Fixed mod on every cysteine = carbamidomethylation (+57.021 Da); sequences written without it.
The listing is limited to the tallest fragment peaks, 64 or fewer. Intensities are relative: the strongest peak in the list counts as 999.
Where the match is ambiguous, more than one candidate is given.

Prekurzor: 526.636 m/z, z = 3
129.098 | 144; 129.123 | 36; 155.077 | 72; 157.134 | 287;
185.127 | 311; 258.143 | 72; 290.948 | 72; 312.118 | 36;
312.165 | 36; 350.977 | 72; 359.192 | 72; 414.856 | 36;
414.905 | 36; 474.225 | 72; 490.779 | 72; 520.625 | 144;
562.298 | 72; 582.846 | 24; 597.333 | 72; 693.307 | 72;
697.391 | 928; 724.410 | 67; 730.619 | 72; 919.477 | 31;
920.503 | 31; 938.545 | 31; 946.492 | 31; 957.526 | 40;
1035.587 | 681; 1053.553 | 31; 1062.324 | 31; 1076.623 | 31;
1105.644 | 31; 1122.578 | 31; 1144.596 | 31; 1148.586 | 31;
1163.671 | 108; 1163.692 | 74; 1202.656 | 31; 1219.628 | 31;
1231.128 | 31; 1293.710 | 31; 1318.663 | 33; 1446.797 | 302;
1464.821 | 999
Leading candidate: IATEKPGIFFEVVK, near certain
Theoretical neutral mass: 1576.8865 Da; Share of listed intensity explained: 69%; Bond coverage: 7 of 13; Residues whose order the peaks leave open: T3-E4, I8-F9, F10-K14
Labelled peaks: 157.13: a2; 185.13: b2; 359.19: int. TEK; 520.63: prec-18^3; 697.39: b7; 938.55: y8; 957.53: b9; 1035.59: y9; 1163.69: y10; 1446.80: y13-18; 1464.82: y13

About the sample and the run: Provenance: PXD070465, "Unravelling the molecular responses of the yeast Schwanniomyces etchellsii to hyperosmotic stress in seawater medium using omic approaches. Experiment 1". Sample conditions: organism: Schwanniomyces etchellsii; strain: CECT 11406; material: yeast cells. Digested with trypsin. Measurements were performed with TripleTOF 6600+ as the instrument.